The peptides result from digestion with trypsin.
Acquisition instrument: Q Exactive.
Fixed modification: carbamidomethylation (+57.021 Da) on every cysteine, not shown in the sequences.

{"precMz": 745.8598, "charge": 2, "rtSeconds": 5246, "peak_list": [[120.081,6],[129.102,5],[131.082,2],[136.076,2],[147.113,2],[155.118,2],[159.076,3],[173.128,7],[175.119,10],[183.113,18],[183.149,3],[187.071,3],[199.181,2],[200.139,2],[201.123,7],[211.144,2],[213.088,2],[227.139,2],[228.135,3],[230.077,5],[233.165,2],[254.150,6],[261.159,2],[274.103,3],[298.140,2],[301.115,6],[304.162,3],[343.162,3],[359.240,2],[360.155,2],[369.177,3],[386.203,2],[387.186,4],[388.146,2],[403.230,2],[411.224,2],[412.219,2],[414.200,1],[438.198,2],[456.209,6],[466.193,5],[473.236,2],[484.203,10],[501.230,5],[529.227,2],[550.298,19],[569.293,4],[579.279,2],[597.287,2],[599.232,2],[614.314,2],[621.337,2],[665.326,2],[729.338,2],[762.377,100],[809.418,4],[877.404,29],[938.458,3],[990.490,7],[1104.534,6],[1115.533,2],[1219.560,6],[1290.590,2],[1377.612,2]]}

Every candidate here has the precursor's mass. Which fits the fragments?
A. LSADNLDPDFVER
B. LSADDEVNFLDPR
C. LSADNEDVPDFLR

Choice A (LSADNLDPDFVER).

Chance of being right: 0.99
Labelled peaks: F immonium (120.081), internal SA-CO (131.082), internal SA (159.076), a2 (173.128), y1 (175.119), b2-H2O (183.113), internal AD (187.071), internal NL-CO (200.139), b2 (201.123), internal DP (213.088), internal NL (228.135), internal DN (230.077), b3-H2O (254.150), internal SAD (274.103), internal ADN (301.115), y2 (304.162), internal DNL (343.162), internal PDF (360.155), b4-H2O (369.177), y3-NH3 (386.203), b4 (387.186), internal SADN (388.146), y3 (403.230), internal ADNL (414.200), a5 (473.236), b5-NH3 (484.203), b5 (501.230), y4 (550.298), b6-NH3 (597.287), b6 (614.314), y5 (665.326), b7 (729.338), y6 (762.377), y7 (877.404), y8 (990.490), y9 (1104.534), y10 (1219.560), y11 (1290.590)